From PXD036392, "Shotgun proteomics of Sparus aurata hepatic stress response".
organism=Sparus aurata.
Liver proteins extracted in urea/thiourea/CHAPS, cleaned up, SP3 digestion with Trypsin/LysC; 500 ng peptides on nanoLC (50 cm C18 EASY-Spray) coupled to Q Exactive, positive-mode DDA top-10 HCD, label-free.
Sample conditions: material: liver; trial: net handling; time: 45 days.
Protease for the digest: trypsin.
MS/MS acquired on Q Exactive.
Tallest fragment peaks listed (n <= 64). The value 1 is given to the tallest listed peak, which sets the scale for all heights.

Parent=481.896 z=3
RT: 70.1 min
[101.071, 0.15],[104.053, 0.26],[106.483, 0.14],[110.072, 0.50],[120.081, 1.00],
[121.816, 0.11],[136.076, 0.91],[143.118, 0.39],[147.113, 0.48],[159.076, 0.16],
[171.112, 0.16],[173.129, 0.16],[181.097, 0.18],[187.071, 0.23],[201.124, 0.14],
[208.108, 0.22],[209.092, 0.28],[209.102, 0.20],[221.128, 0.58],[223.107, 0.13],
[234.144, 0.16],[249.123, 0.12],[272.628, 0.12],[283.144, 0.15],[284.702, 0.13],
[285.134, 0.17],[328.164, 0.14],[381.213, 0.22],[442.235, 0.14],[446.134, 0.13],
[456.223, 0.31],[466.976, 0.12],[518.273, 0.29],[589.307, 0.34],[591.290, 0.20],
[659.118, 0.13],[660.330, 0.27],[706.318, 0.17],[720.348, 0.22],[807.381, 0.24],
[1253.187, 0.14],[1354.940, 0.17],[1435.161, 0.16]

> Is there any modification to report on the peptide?
No reportable modification.

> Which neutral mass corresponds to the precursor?
1442.666 Da, i.e. (m/z − 1.00728) × 3.

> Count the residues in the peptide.
12 residues long.

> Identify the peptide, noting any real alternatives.
- QPTFYSMAHFSK	99%

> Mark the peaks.
101.07 is a1, 104.05 is immonium M, 110.07 is immonium H, 120.08 is immonium F, 136.08 is immonium Y, 147.11 is y1, 208.11 is b2-18, 209.09 is b2-17, 209.10 is internal-AH, 221.13 is internal-TF-28, 234.14 is y2, 249.12 is internal-TF, 285.13 is internal-HF, 381.21 is y3, 456.22 is b4-18, 518.27 is y4, 589.31 is y5, 706.32 is b6-18, 720.35 is y6, 807.38 is y7